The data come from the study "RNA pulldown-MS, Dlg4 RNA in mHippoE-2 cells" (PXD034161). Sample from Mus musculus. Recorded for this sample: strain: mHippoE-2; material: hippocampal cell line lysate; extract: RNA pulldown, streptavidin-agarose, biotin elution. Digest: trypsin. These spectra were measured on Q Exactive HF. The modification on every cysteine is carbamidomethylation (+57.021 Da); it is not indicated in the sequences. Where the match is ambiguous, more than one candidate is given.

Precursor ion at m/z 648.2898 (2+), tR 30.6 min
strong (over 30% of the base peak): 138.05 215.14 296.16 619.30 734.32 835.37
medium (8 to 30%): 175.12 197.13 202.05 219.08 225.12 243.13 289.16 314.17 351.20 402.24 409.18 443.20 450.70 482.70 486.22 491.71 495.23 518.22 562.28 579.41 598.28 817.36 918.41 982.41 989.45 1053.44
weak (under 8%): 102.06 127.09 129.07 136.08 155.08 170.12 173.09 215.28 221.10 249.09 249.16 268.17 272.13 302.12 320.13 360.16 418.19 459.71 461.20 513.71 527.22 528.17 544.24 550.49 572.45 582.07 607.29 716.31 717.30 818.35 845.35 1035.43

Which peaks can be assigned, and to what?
[(175.12, "y1 +R"), (289.16, "y2 +N"), (402.24, "y3 +I"), (562.28, "y4 +C"), (619.30, "y5 +G"), (734.32, "y6 +N(deam)"), (835.37, "y7 +T"), (418.19, "y7²⁺"), (982.41, "y8 +M(ox)"), (491.71, "y8²⁺"), (1053.44, "y9 +A"), (527.22, "y9²⁺"), (243.13, "b2 +EI"), (314.17, "b3 +A"), (461.20, "b4 +M(ox)"), (272.13, "y2-NH3"), (717.30, "y6-NH3"), (817.36, "y7-H2O"), (818.35, "y7-NH3"), (409.18, "y7-H2O²⁺"), (918.41, "y8-CH4SO"), (459.71, "y8-CH4SO²⁺"), (482.70, "y8-H2O²⁺"), (989.45, "y9-CH4SO"), (1035.43, "y9-H2O"), (495.23, "y9-CH4SO²⁺"), (518.22, "y9-H2O²⁺"), (225.12, "b2-H2O"), (296.16, "b3-H2O"), (443.20, "b4-H2O"), (544.24, "b5-H2O"), (102.06, "a1"), (215.14, "a2"), (219.08, "int AM(ox)"), (221.10, "int M(ox)T-CO"), (249.09, "int M(ox)T"), (302.12, "int AM(ox)T-H2O"), (320.13, "int AM(ox)T")]

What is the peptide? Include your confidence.
#1 EIAM(ox)TN(deam)GCINR, probability 99%

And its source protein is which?
3'-5' exoribonuclease 1 (Eri1, Q7TMF2), residues 64 to 74.